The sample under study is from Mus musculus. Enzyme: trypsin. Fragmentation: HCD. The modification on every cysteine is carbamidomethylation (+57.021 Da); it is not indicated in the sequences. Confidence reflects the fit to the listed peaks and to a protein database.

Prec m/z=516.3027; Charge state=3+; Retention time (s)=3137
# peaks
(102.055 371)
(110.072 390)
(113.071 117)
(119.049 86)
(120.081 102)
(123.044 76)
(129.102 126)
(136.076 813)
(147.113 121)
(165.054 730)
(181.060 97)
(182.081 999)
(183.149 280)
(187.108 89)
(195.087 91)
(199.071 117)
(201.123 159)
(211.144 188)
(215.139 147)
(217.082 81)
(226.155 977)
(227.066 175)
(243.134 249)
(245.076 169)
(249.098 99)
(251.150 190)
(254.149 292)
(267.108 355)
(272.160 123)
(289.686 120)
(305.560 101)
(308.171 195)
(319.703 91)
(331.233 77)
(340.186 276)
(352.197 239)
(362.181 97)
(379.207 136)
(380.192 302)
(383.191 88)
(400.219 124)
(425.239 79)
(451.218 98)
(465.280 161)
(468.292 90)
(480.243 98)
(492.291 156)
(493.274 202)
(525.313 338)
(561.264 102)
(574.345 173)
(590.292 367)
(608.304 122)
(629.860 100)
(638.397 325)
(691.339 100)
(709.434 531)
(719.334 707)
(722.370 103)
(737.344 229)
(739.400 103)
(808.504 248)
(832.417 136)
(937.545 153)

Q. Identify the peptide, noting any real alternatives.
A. R[+0.9840]IEPLEVALGHLAK (0.90)

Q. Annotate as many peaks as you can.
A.
immonium E 102.055
immonium H 110.072
y(1)-H2O 129.102
y(1) 147.113
y(2)-NH3 201.123
b(2)-NH3 254.149
internal LGH 308.171
y(6)++ 319.703
y(3) 331.233
internal IEP 340.186
internal ALGH 379.207
b(3)-NH3 383.191
b(3) 400.219
y(4) 468.292
b(4)-NH3 480.243
y(5) 525.313
y(11)++ 574.345
y(12)-H2O++ 629.860
y(6) 638.397
y(7) 709.434
b(6)-NH3 722.370
b(6) 739.400
y(8) 808.504
y(9) 937.545

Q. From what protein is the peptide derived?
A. Titin (Ttn, A2ASS6), residues 4349 to 4362.

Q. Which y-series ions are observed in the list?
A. y1, y3, y4, y5, y6, y7, y8, y9 and y11.

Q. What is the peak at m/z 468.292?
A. Assignment for m/z 468.292: y(4), i.e. the last 4 residues (HLAK), charge 1+.

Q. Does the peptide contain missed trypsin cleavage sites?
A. Zero.